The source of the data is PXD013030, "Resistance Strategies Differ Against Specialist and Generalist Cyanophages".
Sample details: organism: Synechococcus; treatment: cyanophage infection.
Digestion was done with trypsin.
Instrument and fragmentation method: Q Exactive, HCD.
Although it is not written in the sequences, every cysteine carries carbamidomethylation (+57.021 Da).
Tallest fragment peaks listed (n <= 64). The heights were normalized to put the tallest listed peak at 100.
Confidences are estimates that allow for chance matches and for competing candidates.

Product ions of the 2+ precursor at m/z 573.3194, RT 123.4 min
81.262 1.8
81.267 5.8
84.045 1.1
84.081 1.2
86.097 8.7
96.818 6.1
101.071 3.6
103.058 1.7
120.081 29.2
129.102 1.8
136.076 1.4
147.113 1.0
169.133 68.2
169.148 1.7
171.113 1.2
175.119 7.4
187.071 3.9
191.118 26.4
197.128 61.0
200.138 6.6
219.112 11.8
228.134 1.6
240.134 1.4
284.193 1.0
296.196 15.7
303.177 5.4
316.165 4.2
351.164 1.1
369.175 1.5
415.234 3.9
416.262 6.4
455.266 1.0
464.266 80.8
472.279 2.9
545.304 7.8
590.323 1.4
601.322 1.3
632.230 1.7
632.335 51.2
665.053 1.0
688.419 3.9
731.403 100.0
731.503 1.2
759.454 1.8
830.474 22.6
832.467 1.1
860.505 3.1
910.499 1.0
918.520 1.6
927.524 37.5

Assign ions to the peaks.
[(175.12, "y1"), (303.18, "y2"), (416.26, "y3"), (545.30, "y4"), (632.34, "y5"), (731.40, "y6"), (830.47, "y7"), (927.52, "y8"), (464.27, "y8++"), (219.11, "b2"), (316.17, "b3"), (415.23, "b4"), (910.50, "y8-NH3"), (455.27, "y8-H2O++"), (191.12, "a2"), (169.13, "internal PV-CO"), (197.13, "internal PV"), (296.20, "internal PVV"), (84.05, "imm(E-H2O)"), (86.10, "imm(L/I)"), (101.07, "imm(Q)"), (120.08, "imm(F)")]

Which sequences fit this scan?
FAPVVSELQR, 0.99

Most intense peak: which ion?
mz=731.403; ion=y6; description=the last 6 residues (VSELQR), charge 1+

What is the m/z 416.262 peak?
At m/z 416.262 the ion is y3, which denotes the last 3 residues (LQR), charge 1+.